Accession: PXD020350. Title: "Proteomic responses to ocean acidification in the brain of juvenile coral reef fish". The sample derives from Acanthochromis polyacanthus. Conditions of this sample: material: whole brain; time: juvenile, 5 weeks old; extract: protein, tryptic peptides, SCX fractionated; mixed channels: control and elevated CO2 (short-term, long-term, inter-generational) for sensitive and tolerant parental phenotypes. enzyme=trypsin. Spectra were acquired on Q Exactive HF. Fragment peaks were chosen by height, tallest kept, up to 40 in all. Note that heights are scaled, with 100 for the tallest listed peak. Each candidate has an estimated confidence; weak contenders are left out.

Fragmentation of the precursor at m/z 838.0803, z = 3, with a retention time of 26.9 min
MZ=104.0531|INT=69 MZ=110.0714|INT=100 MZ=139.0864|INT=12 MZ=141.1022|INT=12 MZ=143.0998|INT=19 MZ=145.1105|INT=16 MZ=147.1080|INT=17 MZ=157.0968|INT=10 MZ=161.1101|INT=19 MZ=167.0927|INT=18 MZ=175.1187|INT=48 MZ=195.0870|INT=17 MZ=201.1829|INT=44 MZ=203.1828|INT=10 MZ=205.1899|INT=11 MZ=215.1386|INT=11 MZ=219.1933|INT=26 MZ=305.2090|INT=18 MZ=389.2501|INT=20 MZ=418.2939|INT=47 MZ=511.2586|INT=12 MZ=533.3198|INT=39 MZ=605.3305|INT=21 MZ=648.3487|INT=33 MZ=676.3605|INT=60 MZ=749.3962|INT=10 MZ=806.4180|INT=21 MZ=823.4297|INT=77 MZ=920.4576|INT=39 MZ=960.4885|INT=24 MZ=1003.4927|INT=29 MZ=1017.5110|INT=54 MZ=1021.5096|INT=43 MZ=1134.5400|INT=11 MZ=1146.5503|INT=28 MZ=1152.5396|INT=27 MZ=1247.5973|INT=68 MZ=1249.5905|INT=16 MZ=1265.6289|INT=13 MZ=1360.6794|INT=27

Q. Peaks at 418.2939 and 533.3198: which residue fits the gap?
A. The gap comes to 115.0259. The residue that fits is aspartate (D), residue mass 115.0269.

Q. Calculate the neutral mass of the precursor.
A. The value is 2511.219 Da, the product of (m/z − 1.00728) and 3.

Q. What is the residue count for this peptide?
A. Length: 20 residues.

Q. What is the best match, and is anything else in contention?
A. (+304.21)-LDDTGNTMITEGHFASETIR [99%]

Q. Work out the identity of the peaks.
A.
* 104.05 = imm(M)
* 110.07 = imm(H)
* 167.09 = GH-28 internal
* 175.12 = y1
* 195.09 = GH internal
* 215.14 = IT internal
* 305.21 = cleaved tag
* 389.25 = y3
* 418.29 = b1
* 533.32 = b2
* 605.33 = y5
* 648.35 = b3
* 676.36 = y6
* 749.40 = b4
* 806.42 = b5
* 823.43 = y7
* 920.46 = b6
* 960.49 = y8
* 1003.49 = b7-18
* 1017.51 = y9
* 1021.51 = b7
* 1134.54 = b8-18
* 1146.55 = y10
* 1152.54 = b8
* 1247.60 = y11
* 1265.63 = b9
* 1360.68 = y12